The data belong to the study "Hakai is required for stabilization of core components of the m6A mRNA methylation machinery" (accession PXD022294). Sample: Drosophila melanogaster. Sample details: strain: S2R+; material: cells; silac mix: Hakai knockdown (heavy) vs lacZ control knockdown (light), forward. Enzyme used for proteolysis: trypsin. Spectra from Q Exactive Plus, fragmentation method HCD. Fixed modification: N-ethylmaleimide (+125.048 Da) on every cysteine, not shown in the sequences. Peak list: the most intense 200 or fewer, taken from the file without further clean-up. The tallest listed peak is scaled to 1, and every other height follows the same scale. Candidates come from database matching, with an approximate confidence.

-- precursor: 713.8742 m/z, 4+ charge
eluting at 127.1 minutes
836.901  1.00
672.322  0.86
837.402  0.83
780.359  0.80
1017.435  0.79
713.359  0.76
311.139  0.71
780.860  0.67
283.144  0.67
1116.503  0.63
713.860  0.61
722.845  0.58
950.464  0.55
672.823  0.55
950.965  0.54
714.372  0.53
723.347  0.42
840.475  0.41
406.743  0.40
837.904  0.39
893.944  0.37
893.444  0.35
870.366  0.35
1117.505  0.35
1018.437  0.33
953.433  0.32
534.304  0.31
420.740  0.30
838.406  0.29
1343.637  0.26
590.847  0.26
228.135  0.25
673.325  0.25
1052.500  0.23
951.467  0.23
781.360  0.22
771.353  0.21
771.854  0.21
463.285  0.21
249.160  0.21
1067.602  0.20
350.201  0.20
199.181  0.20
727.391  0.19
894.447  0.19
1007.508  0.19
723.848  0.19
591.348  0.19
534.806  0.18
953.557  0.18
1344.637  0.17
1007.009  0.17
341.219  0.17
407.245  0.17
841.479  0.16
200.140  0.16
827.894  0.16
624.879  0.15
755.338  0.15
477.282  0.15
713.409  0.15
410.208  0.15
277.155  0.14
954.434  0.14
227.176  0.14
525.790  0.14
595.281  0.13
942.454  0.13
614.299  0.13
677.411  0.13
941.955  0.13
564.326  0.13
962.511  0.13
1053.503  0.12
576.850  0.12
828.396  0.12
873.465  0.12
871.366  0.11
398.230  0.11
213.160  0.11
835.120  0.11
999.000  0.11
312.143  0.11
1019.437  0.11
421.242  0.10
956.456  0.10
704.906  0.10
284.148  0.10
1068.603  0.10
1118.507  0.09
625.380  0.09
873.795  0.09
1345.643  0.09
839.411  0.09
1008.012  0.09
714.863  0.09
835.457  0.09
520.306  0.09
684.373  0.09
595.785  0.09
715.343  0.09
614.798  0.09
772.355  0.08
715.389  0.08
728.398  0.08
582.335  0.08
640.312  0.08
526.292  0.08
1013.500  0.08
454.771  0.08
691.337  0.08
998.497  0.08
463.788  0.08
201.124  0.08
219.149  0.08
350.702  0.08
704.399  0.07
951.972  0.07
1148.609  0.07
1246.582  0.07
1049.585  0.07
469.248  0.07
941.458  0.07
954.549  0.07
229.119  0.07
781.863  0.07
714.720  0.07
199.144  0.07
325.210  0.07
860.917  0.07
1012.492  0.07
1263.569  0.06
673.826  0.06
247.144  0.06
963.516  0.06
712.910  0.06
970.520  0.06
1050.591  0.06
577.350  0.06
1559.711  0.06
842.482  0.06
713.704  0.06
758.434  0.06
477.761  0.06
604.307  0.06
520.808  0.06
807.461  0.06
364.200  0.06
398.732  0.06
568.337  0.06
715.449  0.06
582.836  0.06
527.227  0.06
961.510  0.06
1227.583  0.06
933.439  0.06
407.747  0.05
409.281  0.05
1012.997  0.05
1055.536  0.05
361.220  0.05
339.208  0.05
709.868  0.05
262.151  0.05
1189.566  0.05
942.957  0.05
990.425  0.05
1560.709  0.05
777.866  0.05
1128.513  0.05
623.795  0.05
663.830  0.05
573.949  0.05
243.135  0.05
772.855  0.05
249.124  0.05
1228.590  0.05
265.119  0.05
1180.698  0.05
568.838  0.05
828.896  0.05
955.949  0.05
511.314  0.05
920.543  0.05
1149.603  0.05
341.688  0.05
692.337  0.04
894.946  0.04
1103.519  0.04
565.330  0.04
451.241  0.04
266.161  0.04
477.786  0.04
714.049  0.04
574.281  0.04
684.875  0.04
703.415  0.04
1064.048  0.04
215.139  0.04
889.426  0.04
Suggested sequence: HKGQLYLLNLIDTPGHVDFSNEVSR
Match confidence: high
Calculated mass: 2851.4617 Da; Precursor mass error: +2.1 ppm; Backbone bonds with an ion: 19 of 24; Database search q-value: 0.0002; Observed mass: 2851.468 Da; Residues the ladder does not order: H1-K2, G3-Q4, D18-F19, N21-E22, S24-R25
Explained peaks:
internal-LL-CO	199.181
internal-LN-CO	200.140
internal-ID-CO	201.124
internal-LL	227.176
internal-LN	228.135
internal-ID	229.119
b6^3+	243.135
internal-LY-CO	249.160
y2	262.151
b2	266.161
internal-LY	277.155
internal-LLN	341.219
y3	361.220
b6^2+	364.200
b7^2+	420.740
b7^2+ isotope	421.242
b4	451.241
b8^2+	477.282
b8^2+ isotope	477.786
b9-NH3^2+	525.790
b9-NH3^2+ isotope	526.292
b9^2+	534.304
b9^2+ isotope	534.806
b5	564.326
b5 isotope	565.330
b10-NH3^2+	582.335
b10-NH3^2+ isotope	582.836
b10^2+	590.847
b10^2+ isotope	591.348
y10^2+	595.281
y10^2+ isotope	595.785
y5	604.307
y11^2+	623.795
y12^2+	672.322
y12^2+ isotope	672.823
y12^2+ 2nd isotope	673.325
y12^2+ 3rd isotope	673.826
y6	691.337
y6 isotope	692.337
b12^2+	704.906
y13^2+	722.845
y13^2+ isotope	723.347
y13^2+ 2nd isotope	723.848
b6	727.391
b6 isotope	728.398
y14-H2O^2+	771.353
y14-H2O^2+ isotope	771.854
y14-H2O^2+ 2nd isotope	772.355
y14-H2O^2+ 3rd isotope	772.855
y14^2+	780.359
y14^2+ isotope	780.860
y14^2+ 2nd isotope	781.360
y14^2+ 3rd isotope	781.863
y15-H2O^2+	827.894
y15-H2O^2+ isotope	828.396
y15-H2O^2+ 2nd isotope	828.896
y15^2+	836.901
y15^2+ isotope	837.402
y15^2+ 2nd isotope	837.904
y15^2+ 3rd isotope	838.406
b7	840.475
b7 isotope	841.479
b7 2nd isotope	842.482
y16^2+	893.444
y16^2+ isotope	893.944
y16^2+ 2nd isotope	894.447
y16^2+ 3rd isotope	894.946
y17-H2O^2+	941.458
y17-NH3^2+	941.955
y17-NH3^2+ isotope	942.454
y17-NH3^2+ 2nd isotope	942.957
y17^2+	950.464
y17^2+ isotope	950.965
y17^2+ 2nd isotope	951.467
y17^2+ 3rd isotope	951.972
y8	953.433
b8	953.557
y8 isotope	954.434
y18-NH3^2+	998.497
y18-NH3^2+ isotope	999.000
y18^2+	1007.009
y18^2+ isotope	1007.508
y18^2+ 2nd isotope	1008.012
b9-H2O	1049.585
b9-H2O isotope	1050.591
y9	1052.500
y9 isotope	1053.503
b9	1067.602
b9 isotope	1068.603
y10	1189.566
y11	1246.582
y12	1343.637
y12 isotope	1344.637
y12 2nd isotope	1345.643
y14	1559.711
y14 isotope	1560.709